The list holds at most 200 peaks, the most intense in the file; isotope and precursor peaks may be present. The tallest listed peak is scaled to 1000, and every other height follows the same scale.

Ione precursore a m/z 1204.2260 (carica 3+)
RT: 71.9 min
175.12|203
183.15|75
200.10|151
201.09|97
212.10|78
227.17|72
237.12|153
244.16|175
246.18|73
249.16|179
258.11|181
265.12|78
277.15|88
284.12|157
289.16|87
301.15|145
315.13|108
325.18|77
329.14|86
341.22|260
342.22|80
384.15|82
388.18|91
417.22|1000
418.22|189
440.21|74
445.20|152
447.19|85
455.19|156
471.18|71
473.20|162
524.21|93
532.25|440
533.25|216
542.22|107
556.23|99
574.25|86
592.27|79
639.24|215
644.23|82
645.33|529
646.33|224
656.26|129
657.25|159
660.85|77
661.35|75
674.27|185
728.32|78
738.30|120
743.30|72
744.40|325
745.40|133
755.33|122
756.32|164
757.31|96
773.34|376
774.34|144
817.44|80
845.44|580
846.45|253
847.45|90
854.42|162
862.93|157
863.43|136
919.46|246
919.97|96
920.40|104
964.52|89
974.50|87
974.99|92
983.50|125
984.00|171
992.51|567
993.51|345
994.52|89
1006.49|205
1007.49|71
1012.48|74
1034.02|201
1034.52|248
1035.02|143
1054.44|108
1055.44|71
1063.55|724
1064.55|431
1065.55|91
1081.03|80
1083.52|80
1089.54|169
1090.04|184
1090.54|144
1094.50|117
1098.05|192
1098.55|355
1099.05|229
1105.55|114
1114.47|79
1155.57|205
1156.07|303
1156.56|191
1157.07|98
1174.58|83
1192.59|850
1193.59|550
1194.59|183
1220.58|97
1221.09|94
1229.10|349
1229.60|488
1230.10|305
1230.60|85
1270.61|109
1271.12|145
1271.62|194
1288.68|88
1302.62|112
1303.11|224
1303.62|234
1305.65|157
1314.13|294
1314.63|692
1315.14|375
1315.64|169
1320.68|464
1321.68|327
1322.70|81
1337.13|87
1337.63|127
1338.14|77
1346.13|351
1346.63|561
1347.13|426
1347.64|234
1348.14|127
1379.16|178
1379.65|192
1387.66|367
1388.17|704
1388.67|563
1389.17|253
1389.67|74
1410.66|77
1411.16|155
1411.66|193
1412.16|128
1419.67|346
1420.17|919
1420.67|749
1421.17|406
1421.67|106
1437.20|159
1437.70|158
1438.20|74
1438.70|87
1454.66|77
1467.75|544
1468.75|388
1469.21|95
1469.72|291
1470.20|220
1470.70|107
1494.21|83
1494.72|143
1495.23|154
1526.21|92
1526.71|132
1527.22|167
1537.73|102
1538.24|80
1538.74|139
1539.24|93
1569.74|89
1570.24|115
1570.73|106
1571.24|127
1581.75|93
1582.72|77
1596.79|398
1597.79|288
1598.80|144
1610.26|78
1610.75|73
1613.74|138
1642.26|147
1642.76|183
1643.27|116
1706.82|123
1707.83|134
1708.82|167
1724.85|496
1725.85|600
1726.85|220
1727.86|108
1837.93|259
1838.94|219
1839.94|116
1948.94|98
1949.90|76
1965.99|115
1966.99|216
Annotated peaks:
175.12 → y1
200.10 → b3
201.09 → int(AE)
258.11 → int(QE)
289.16 → y2
301.15 → a4
315.13 → int(GAEG)
329.14 → b4
388.18 → int(SSNV)
417.22 → y3
418.22 → y3 isotope
445.20 → a6
455.19 → b6-H2O
473.20 → b6
532.25 → y4
533.25 → y4 isotope
542.22 → b7-H2O
645.33 → y5
646.33 → y5 isotope
656.26 → b8-H2O
657.25 → b8-NH3
660.85 → y11^2
661.35 → y11^2 isotope
674.27 → b8
744.40 → y6
745.40 → y6 isotope
755.33 → b9-H2O
756.32 → b9-NH3
757.31 → b9-NH3 isotope
773.34 → b9
774.34 → b9 isotope
845.44 → y7
846.45 → y7 isotope
847.45 → y7 2nd isotope
854.42 → y14-NH3^2
862.93 → y14^2
863.43 → y14^2 isotope
920.40 → b10
974.50 → y8-H2O
983.50 → y16^2
984.00 → y16^2 isotope
992.51 → y8
993.51 → y8 isotope
994.52 → y8 2nd isotope
1034.02 → y17^2
1034.52 → y17^2 isotope
1035.02 → y17^2 2nd isotope
1063.55 → y9
1064.55 → y9 isotope
1065.55 → y9 2nd isotope
1089.54 → y18-NH3^2
1090.04 → y18-NH3^2 isotope
1090.54 → y18-NH3^2 2nd isotope
1098.05 → y18^2
1098.55 → y18^2 isotope
1099.05 → y18^2 2nd isotope
1155.57 → y19^2
1156.07 → y19^2 isotope
1156.56 → y19^2 2nd isotope
1157.07 → y19^2 3rd isotope
1174.58 → y10-H2O
1192.59 → y10
1193.59 → y10 isotope
1194.59 → y10 2nd isotope
1220.58 → y20-NH3^2
1221.09 → y20-NH3^2 isotope
1229.10 → y20^2
1229.60 → y20^2 isotope
1230.10 → y20^2 2nd isotope
1230.60 → y20^2 3rd isotope
1270.61 → y21-CH4SO^2
1271.12 → y21-CH4SO^2 isotope
1271.62 → y21-CH4SO^2 2nd isotope
1302.62 → y21^2
1303.11 → y21^2 isotope
1303.62 → y21^2 2nd isotope
1314.13 → y22-CH4SO^2
1314.63 → y22-CH4SO^2 isotope
1315.14 → y22-CH4SO^2 2nd isotope
1315.64 → y22-CH4SO^2 3rd isotope
1320.68 → y11
1321.68 → y11 isotope
1337.13 → y22-H2O^2
1337.63 → y22-H2O^2 isotope
1338.14 → y22-H2O^2 2nd isotope
1346.13 → y22^2
1346.63 → y22^2 isotope
1347.13 → y22^2 2nd isotope
1347.64 → y22^2 3rd isotope
1387.66 → y23-CH4SO^2
1388.17 → y23-CH4SO^2 isotope
1388.67 → y23-CH4SO^2 2nd isotope
1389.17 → y23-CH4SO^2 3rd isotope
1410.66 → y23-H2O^2
1411.16 → y23-NH3^2
1411.66 → y23-NH3^2 isotope
1412.16 → y23-NH3^2 2nd isotope
1419.67 → y23^2
1420.17 → y23^2 isotope
1420.67 → y23^2 2nd isotope
1421.17 → y23^2 3rd isotope
1437.20 → y24-CH4SO^2
1437.70 → y24-CH4SO^2 isotope
1438.20 → y24-CH4SO^2 2nd isotope
1438.70 → y24-CH4SO^2 3rd isotope
1467.75 → y12
1468.75 → y12 isotope
1469.21 → y24^2
1526.21 → y25^2
1526.71 → y25^2 isotope
1527.22 → y25^2 2nd isotope
1537.73 → y26-CH4SO^2
1538.24 → y26-CH4SO^2 isotope
1538.74 → y26-CH4SO^2 2nd isotope
1539.24 → y26-CH4SO^2 3rd isotope
1569.74 → y26^2
1570.24 → y26^2 isotope
1570.73 → y26^2 2nd isotope
1571.24 → y26^2 3rd isotope
1596.79 → y13
1597.79 → y13 isotope
1598.80 → y13 2nd isotope
1724.85 → y14
1725.85 → y14 isotope
1726.85 → y14 2nd isotope
1727.86 → y14 3rd isotope
1837.93 → y15
1838.94 → y15 isotope
1839.94 → y15 2nd isotope
1965.99 → y16
1966.99 → y16 isotope
Match: AGAEGSSNVFSM(ox)FDQTQIQEFKEAFTVIDQNR [near certain, 99%]
PTMs: oxidation on M12
Molecular formula: C156H236N42O55S
Intensity explained: 80%
Cleavages seen: 28 of 31
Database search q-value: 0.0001
Protein: Myosin regulatory light chain 11 (Myl11, P97457)
Neutral mass: 3609.656 Da
Order not fixed by the main ion series: A1-A3, G5-S6

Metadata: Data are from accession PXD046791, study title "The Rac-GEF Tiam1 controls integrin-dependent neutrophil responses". Origin (species): Mus musculus. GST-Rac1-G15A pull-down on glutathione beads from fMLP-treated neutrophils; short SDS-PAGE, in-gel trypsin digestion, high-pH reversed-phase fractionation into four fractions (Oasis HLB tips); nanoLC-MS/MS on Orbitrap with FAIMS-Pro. Proteins were subjected to digestion with trypsin. Instrument = Orbitrap Fusion Lumos; fragmentation = HCD.